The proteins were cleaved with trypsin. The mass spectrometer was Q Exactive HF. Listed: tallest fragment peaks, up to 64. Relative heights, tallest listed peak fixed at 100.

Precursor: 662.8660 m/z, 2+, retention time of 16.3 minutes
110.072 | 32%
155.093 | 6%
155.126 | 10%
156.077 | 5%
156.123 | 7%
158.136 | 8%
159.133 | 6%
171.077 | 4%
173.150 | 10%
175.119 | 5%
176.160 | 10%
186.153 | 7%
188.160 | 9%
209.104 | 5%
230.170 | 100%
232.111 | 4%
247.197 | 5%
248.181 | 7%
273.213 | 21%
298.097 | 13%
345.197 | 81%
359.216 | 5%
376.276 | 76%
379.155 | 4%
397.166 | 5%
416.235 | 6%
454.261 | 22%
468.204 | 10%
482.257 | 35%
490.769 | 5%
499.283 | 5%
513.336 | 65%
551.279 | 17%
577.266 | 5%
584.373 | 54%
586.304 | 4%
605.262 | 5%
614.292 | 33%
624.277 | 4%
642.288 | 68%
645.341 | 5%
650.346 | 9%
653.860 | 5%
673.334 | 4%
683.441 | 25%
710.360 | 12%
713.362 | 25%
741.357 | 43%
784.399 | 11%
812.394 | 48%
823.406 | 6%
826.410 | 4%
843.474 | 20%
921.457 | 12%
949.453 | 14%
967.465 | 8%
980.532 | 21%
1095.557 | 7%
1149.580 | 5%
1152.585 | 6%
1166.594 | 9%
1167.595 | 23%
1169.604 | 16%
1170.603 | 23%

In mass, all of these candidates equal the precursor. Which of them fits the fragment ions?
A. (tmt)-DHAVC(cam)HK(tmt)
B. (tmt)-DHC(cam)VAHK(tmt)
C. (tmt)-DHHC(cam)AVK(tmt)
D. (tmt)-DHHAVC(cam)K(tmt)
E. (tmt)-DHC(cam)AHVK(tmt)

Choose B, (tmt)-DHC(cam)VAHK(tmt).

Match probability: 0.99
Interpreted peaks: 110.072 (imm. H), 209.104 (internal AH), 230.170 (tag ion), 298.097 (internal HC(cam)), 345.197 (b1), 376.276 (y1), 397.166 (internal HC(cam)V), 454.261 (a2), 468.204 (internal HC(cam)VA), 482.257 (b2), 490.769 (y6++), 513.336 (y2), 584.373 (y3), 614.292 (a3), 624.277 (b3-H2O), 642.288 (b3), 653.860 (p-H2O++), 683.441 (y4), 713.362 (a4), 741.357 (b4), 784.399 (a5), 812.394 (b5), 843.474 (y5), 921.457 (a6), 949.453 (b6), 980.532 (y6)